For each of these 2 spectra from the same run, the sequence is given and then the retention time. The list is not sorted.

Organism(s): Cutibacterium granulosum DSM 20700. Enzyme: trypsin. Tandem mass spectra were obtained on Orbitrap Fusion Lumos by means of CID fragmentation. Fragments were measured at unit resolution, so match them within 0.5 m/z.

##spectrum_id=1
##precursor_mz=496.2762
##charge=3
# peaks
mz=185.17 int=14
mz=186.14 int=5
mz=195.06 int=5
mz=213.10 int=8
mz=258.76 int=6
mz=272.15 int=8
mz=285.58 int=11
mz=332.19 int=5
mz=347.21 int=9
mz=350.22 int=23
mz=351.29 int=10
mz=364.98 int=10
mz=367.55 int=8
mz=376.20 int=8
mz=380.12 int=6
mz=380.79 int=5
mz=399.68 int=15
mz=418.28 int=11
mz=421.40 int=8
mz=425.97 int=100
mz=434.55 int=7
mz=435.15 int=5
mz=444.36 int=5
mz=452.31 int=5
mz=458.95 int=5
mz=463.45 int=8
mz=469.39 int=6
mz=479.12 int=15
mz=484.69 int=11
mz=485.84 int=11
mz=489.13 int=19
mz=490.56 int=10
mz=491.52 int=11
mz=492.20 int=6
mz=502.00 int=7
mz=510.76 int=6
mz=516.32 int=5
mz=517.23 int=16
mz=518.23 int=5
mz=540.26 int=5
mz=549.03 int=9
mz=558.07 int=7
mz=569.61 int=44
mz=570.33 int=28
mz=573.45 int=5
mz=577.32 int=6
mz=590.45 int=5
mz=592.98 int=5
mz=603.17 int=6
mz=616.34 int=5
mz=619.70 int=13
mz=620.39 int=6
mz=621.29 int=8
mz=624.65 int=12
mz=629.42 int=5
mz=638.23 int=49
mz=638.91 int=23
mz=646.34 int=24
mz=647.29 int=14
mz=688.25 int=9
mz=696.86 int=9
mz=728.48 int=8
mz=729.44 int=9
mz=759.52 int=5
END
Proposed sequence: VLHGIAHIEEVNR [secure, 99%]
Ion assignments: {"425.97": "y11^3+", "638.23": "y11^2+", "569.61": "y10^2+", "646.34": "y5", "350.22": "b3", "517.23": "y4", "185.17": "a2", "484.69": "y8^2+", "490.56": "p-H2O^3+", "364.98": "b7^2+", "213.10": "b2", "421.40": "b8^2+", "272.15": "y2-NH3", "728.48": "b7", "759.52": "y6", "518.23": "y4 iso1", "332.19": "b3-H2O"}
tR = 29.0 min

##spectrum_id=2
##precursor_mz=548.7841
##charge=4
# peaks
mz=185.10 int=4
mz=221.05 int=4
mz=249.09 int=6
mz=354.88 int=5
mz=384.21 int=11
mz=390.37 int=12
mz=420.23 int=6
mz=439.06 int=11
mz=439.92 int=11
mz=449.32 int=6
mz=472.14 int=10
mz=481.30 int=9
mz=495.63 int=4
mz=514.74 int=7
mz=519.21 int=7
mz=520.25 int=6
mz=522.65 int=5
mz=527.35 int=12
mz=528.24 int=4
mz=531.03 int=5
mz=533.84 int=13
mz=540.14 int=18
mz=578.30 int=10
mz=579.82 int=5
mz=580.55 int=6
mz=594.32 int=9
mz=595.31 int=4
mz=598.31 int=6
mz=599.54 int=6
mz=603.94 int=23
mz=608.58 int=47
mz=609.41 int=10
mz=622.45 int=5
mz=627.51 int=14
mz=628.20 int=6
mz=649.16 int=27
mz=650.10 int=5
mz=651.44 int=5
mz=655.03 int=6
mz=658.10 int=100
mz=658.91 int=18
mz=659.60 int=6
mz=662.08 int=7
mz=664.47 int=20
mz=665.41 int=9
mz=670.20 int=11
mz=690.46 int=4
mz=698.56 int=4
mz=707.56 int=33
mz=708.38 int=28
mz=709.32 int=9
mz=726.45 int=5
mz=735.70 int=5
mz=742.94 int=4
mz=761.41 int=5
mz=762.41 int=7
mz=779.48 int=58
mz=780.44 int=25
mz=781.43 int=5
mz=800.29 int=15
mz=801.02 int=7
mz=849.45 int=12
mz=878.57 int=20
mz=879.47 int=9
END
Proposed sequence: SPQAPLGGAVVGHHTGETVSYK [secure, 99%]
Ion assignments: {"658.10": "y12^2+", "779.48": "b9", "608.58": "y11^2+", "707.56": "y13^2+", "780.44": "b9 iso1", "603.94": "y18^3+", "878.57": "b10", "800.29": "y16^2+", "627.51": "y19^3+", "533.84": "y16^3+", "439.06": "y12^3+", "670.20": "y20^3+", "384.21": "b4", "472.14": "y13^3+", "879.47": "b10 iso1", "481.30": "b5", "594.32": "b6", "655.03": "b14^2+", "651.44": "b7", "761.41": "b9-H2O", "726.45": "y6", "185.10": "b2", "595.31": "b6 iso1", "742.94": "y14^2+", "690.46": "b8-H2O"}
tR = 28.1 min